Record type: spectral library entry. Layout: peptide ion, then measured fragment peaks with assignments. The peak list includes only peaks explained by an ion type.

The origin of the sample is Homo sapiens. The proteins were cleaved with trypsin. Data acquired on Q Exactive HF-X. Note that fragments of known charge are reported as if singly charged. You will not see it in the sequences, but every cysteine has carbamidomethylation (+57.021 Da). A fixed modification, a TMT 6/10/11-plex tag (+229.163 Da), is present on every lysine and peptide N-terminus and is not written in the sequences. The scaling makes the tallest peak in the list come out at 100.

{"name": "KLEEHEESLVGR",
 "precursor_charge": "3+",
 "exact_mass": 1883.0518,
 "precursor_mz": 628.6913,
 "msms": [[102.06, 4, "immonium E"], [110.07, 32, "immonium H"], [112.09, 6, "immonium R-NH3"], [158.09, 9, "y1-NH3"], [175.12, 27, "y1"], [215.11, 4, "y2-NH3"], [230.17, 44, "intact tag"], [232.14, 9, "y2"], [267.11, 5, "int(EH)"], [531.33, 13, "y5"], [559.43, 9, "a1"], [587.43, 12, "b1"], [660.37, 14, "y6"], [672.52, 7, "a2"], [700.51, 5, "b2"], [789.41, 14, "y7"], [801.56, 10, "a3"], [829.56, 22, "b3"], [930.60, 14, "a4"], [958.60, 24, "b4"], [1055.52, 6, "y9"], [1067.66, 16, "a5"], [1095.66, 22, "b5"], [1184.56, 5, "y10"], [1196.71, 5, "a6"], [1224.70, 18, "b6"], [1297.64, 7, "y11"], [1325.75, 4, "a7"], [1353.74, 22, "b7"], [1412.78, 6, "a8"], [1422.77, 26, "b8-H2O"], [1440.78, 27, "b8"], [1535.85, 5, "b9-H2O"], [1884.06, 100, "prec"]]}
Reliability: 99%

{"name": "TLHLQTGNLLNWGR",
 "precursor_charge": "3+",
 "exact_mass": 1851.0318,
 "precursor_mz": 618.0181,
 "msms": [[101.07, 3, "immonium Q"], [110.07, 25, "immonium H"], [159.09, 3, "immonium W"], [175.12, 5, "y1"], [230.17, 100, "intact tag"], [331.22, 11, "b1"], [416.31, 5, "a2"], [418.22, 3, "y3"], [444.30, 36, "b2"], [515.24, 3, "y4-NH3"], [532.26, 7, "y4"], [553.37, 14, "a3"], [581.36, 45, "b3"], [645.35, 5, "y5"], [694.45, 7, "b4"], [929.50, 3, "y8"], [1030.54, 10, "y9"], [1094.62, 3, "b8"], [1141.58, 3, "y10-NH3"], [1158.60, 4, "y10"]]}
Reliability: 99%